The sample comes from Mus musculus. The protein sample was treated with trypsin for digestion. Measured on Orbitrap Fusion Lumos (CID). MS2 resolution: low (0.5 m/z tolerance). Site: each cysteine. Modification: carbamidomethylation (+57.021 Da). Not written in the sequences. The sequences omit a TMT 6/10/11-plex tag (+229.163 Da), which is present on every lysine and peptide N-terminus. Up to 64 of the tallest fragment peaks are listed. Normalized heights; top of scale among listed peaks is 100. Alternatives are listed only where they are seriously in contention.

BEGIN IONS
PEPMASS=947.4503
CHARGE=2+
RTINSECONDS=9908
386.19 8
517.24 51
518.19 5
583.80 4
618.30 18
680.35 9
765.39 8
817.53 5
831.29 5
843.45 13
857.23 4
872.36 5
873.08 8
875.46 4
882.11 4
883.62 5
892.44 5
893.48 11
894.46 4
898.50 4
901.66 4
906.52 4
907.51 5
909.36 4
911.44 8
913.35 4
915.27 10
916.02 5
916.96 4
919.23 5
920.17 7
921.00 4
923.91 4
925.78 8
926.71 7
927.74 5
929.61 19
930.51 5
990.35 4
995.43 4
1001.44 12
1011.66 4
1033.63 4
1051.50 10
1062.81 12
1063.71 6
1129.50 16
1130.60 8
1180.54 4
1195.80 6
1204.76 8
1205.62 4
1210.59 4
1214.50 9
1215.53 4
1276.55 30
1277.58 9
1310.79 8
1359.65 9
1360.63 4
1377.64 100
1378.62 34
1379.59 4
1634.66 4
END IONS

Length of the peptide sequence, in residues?
14 residues long.

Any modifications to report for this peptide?
No reportable modification.

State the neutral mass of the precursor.
1892.886 Da [(m/z − 1.00728) × 2].

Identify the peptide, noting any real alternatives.
- YESAYGTQFTPCQL | near certain, 99%

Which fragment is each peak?
517.24	y4
618.30	y5 +T
765.39	y6 +F
893.48	y7 +Q
1051.50	y9 +GT
1214.50	y10 +Y
680.35	b4
843.45	b5 +Y
1001.44	b7 +GT
1129.50	b8 +Q
1276.55	b9 +F
1377.64	b10 +T
1634.66	b12 +PC
875.46	y7-H2O
1359.65	b10-H2O
872.36	a6
518.19	y4 iso1
894.46	y7 iso1
1130.60	b8 iso1
1215.53	y10 iso1
1277.58	b9 iso1
1378.62	b10 iso1

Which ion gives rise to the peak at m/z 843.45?
The signal at m/z 843.45 corresponds to b5, namely the first 5 residues (YESAY), charge 1+.

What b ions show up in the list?
b4, b5, b7, b8, b9, b10 and b12.

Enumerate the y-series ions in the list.
y4, y5, y6, y7, y9 and y10.

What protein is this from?
Trifunctional enzyme subunit alpha, mitochondrial (Hadha, Q8BMS1), residues 736 to 749.